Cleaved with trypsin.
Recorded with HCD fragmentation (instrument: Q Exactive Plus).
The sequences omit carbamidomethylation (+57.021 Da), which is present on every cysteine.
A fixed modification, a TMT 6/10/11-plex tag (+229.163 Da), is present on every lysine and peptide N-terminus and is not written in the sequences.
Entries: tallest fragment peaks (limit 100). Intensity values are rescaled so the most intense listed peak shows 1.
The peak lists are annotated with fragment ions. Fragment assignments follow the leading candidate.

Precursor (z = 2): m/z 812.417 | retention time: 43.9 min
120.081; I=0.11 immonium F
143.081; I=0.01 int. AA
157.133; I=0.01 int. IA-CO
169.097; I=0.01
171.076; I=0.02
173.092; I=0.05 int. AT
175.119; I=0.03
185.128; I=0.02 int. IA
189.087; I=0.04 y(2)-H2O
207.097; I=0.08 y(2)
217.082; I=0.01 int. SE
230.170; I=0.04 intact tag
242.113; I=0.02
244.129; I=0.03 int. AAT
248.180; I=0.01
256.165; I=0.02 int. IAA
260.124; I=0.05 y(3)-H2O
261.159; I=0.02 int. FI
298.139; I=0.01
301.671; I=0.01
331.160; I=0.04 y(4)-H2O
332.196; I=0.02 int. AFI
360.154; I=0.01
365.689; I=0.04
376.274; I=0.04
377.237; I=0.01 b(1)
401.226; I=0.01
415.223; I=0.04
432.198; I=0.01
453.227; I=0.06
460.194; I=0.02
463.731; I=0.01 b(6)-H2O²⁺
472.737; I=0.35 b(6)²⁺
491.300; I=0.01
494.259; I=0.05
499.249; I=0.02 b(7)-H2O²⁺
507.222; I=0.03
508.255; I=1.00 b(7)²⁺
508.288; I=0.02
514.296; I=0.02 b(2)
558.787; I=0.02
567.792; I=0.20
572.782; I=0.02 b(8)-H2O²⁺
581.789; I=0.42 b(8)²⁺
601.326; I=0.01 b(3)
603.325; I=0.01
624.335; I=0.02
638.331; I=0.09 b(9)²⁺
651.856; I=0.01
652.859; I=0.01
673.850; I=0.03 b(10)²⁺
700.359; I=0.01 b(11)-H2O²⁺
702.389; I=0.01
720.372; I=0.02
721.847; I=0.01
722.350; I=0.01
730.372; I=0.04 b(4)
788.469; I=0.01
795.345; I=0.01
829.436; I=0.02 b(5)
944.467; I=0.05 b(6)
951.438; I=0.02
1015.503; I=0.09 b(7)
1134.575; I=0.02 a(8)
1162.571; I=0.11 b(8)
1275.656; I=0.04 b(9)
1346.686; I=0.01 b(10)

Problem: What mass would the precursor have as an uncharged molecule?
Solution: Evaluating 2 × (m/z − 1.00728) gives 1622.819 Da.

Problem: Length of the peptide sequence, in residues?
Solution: The peptide has 13 residues.

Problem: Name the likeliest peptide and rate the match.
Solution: FHSEVDAFIAATS, confident

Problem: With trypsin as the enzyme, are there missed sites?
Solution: Missed sites: 0.

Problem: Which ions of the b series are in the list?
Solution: b1, b2, b3, b4, b5, b6, b7, b8, b9 and b10.